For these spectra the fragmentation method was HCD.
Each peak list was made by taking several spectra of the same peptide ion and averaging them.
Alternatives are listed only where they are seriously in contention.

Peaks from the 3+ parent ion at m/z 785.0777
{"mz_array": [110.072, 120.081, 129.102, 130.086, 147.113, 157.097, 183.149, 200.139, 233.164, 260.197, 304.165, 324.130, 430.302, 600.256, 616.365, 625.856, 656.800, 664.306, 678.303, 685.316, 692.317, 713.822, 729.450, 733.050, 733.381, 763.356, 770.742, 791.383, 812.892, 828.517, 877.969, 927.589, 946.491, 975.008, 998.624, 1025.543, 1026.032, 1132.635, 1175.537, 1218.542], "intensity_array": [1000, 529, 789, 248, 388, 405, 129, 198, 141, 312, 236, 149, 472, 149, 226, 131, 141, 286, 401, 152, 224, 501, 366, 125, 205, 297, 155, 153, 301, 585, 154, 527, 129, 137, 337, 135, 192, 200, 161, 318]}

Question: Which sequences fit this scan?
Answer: [Carbamyl]-IFTGHEFLDDHAVVIADGLIK [0.99]

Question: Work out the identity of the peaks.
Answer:
ion	m/z
y1	147.113
y2	260.197
y4	430.302
y6	616.365
y7	729.450
y8	828.517
y9	927.589
y10	998.624
y12++	625.856
y16++	877.969
y17++	946.491
y18++	975.008
y20+++	733.050
b1	157.097
b2	304.165
b10	1218.542
b11++	678.303
b12++	713.822
b13++	763.356
b14++	812.892
y1-NH3	130.086
a1	129.102
internal GHE	324.130
imm. H	110.072
imm. F	120.081
y20+++ M+1	733.381